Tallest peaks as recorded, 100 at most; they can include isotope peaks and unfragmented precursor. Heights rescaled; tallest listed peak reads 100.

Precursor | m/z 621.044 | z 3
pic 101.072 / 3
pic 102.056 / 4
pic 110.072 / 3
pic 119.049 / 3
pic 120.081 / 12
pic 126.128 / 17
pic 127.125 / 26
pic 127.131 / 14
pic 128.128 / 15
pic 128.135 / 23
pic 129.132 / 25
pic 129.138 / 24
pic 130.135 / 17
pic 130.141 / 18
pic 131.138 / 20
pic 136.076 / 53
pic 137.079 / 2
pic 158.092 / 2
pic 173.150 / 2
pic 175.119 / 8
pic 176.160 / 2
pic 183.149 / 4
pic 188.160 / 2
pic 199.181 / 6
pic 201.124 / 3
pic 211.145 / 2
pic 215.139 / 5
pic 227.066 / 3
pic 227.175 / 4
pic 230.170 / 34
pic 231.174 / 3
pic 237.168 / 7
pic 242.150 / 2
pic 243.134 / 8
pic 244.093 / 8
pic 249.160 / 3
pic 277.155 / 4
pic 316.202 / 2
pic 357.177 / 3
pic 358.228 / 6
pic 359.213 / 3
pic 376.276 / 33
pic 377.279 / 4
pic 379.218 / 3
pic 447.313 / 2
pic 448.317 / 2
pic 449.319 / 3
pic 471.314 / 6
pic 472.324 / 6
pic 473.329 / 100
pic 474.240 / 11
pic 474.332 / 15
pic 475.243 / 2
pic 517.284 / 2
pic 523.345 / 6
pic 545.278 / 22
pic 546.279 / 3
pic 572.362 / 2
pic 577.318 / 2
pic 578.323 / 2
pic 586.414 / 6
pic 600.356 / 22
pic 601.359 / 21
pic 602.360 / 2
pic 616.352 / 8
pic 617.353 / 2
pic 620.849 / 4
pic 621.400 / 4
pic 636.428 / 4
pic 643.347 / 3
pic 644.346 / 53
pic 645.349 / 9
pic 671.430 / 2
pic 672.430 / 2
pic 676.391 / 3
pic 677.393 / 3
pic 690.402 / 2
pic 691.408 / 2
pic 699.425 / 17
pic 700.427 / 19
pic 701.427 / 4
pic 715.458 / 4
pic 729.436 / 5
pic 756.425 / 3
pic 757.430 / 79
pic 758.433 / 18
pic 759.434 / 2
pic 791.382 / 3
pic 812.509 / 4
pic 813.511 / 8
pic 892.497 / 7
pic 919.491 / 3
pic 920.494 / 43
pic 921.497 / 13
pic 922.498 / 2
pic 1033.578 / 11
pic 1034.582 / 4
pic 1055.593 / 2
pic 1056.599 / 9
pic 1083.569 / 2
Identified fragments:
376.276 y1 +K[TMT6plex]
473.329 y2 +P
237.168 y2²⁺
586.414 y3 +I
715.458 y4 +E
358.228 y4²⁺
471.314 y6²⁺ +LL
359.213 b1 +[TMT6plex]-E
474.240 b2 +D
545.278 b3 +A
644.346 b4 +V
757.430 b5 +L
920.494 b6 +Y
1033.578 b7 +L
517.284 a3
616.352 a4
729.436 a5
892.497 a6
183.149 internal IP-CO
199.181 internal LL-CO
211.145 internal IP
215.139 internal LE-CO
227.175 internal LL
243.134 internal LE
249.160 internal LY-CO
277.155 internal LY
102.056 immonium E
136.076 immonium Y
230.170 whole tag
126.128 reporter
127.125 reporter
127.131 reporter
128.128 reporter
128.135 reporter
129.132 reporter
129.138 reporter
130.135 reporter
130.141 reporter
131.138 reporter
137.079 immonium Y iso1
231.174 whole tag iso1
377.279 y1 iso1
474.332 y2 iso1
475.243 b2 iso1
546.279 b3 iso1
617.353 a4 iso1
645.349 b4 iso1
758.433 b5 iso1
759.434 b5 iso2
921.497 b6 iso1
922.498 b6 iso2
1034.582 b7 iso1
Likeliest peptide: [TMT6plex]-EDAVLYLLEIPK[TMT6plex]
Reliability: 99%
Elemental formula: C82[13C]8H147N15[15N]2O24
Cleavages seen: 11 of 11
Protein: Tight junction protein 2 (Tjp2, Q9Z0U1)
Location: 549-560
Observed mass: 1860.110 Da
Residues whose order the peaks leave open: none

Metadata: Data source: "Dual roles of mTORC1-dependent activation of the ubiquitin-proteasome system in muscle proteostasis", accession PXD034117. The biological source of the sample is Mus musculus. Recorded for this sample: material: skeletal muscle. The digestion used trypsin. Acquired on Q Exactive HF.